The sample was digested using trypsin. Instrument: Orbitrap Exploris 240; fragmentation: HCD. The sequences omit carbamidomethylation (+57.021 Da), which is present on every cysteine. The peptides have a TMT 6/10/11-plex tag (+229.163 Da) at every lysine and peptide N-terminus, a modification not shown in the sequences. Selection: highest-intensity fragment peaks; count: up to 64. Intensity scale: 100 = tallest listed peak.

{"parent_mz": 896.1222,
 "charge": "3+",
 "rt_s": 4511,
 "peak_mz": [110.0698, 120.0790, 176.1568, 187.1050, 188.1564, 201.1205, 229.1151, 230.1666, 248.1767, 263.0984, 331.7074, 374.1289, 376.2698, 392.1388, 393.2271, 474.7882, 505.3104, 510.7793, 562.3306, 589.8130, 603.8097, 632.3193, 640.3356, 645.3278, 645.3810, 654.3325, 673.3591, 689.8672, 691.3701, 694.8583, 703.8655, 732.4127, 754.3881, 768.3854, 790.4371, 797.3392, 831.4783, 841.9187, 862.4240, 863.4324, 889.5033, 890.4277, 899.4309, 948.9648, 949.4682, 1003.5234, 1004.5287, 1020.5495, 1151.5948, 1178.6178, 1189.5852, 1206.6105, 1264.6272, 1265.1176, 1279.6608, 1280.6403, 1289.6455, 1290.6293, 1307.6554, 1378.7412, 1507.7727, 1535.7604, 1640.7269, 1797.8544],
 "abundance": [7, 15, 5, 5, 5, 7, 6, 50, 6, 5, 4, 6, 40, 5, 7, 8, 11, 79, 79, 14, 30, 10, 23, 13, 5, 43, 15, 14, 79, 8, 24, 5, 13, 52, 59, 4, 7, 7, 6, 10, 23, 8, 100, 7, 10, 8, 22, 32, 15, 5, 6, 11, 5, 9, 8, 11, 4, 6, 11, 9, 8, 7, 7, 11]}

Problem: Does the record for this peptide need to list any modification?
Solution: No, there is none to report.

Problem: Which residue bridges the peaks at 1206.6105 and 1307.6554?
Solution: Subtraction gives 101.0449, which matches the residue mass of threonine (T) (101.0477).

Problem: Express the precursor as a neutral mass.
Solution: 2685.345 Da. Working: subtract the proton mass 1.00728 from the m/z, then multiply by 3.

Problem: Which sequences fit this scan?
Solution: {"YLRSVGDGETVEFDVVEGEK": "99%"}

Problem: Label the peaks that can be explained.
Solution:
- 376.2698: y1 +K
- 505.3104: y2 +E
- 562.3306: y3 +G
- 691.3701: y4 +E
- 790.4371: y5 +V
- 889.5033: y6 +V
- 1004.5287: y7 +D
- 1151.5948: y8 +F
- 1280.6403: y9 +E
- 393.2271: b1 +Y
- 331.7074: b3++ +LR
- 1020.5495: b7
- 510.7793: b7++
- 1206.6105: b9 +GE
- 603.8097: b9++
- 1307.6554: b10 +T
- 654.3325: b10++
- 703.8655: b11++ +V
- 1535.7604: b12 +E
- 768.3854: b12++
- 841.9187: b13++ +F
- 1797.8544: b14 +D
- 899.4309: b14++
- 948.9648: b15++ +V
- 673.3591: y4-H2O
- 645.3810: b3-NH3
- 732.4127: b4-NH3
- 831.4783: b5-NH3
- 1003.5234: b7-NH3
- 1189.5852: b9-NH3
- 1289.6455: b10-H2O
- 1290.6293: b10-NH3
- 645.3278: b10-H2O++
- 694.8583: b11-H2O++
- 890.4277: b14-H2O++
- 1178.6178: a9
- 1279.6608: a10
- 1507.7727: a12
- 187.1050: int(SV)
- 201.1205: int(TV)
- 229.1151: int(VE)
- 263.0984: int(FD)
- 374.1289: int(EFD-H2O)
- 392.1388: int(EFD)
- 120.0790: Imm-F
- 230.1666: tag ion
- 949.4682: b15++ isotope

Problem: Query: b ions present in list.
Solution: b1, b3, b7, b9, b10, b11, b12, b13, b14 and b15.

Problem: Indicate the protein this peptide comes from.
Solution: Y-box-binding protein 1 (Ybx1, P62960), residues 97 to 116; it is shared, with other genes numbering 2.

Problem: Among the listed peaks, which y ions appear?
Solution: y1, y2, y3, y4, y5, y6, y7, y8 and y9.

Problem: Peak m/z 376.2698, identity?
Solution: The ion at m/z 376.2698 is y1, corresponding to the last residue (K), charge 1+.